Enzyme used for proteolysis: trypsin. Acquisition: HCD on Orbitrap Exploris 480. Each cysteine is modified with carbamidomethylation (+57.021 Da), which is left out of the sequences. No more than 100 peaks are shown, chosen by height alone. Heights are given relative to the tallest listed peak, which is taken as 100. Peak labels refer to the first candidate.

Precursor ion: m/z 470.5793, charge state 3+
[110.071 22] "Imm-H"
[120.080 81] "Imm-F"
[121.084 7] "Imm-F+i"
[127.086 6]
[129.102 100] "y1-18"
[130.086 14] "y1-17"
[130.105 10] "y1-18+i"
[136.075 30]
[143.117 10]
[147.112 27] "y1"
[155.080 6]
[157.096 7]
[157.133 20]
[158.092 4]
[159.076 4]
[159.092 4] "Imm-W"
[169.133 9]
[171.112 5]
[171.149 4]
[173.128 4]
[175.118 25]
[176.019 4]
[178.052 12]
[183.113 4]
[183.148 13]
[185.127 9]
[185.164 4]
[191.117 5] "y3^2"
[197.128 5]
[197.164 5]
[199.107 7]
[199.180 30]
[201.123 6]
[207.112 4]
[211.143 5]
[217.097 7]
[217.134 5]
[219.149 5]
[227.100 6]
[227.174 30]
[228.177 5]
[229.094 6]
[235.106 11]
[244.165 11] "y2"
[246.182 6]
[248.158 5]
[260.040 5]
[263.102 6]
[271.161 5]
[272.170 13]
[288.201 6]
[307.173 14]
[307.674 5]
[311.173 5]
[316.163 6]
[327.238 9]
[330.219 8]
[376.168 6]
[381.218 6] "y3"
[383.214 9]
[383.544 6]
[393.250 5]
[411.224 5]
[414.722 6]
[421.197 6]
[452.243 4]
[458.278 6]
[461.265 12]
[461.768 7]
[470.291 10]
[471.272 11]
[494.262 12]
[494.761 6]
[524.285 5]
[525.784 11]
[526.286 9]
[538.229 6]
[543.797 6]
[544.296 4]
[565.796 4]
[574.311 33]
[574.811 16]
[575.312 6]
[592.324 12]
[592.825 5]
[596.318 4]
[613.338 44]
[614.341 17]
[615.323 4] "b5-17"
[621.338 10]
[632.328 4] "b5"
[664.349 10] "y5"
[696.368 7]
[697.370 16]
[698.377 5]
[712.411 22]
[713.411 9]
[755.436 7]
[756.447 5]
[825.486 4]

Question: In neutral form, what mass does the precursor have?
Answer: Applying (m/z − 1.00728) × 3 yields 1408.716 Da.

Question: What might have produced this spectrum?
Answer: KFLENNPWHPK
Assignment confidence: 90%
Alternatives: none close
Apparently also in the isolation window: KVVMTGPSKDNTPMFVK (4+), giving y2 246.18, b3 327.24, y3 393.25, b4 458.28, y4 524.29, y5 621.34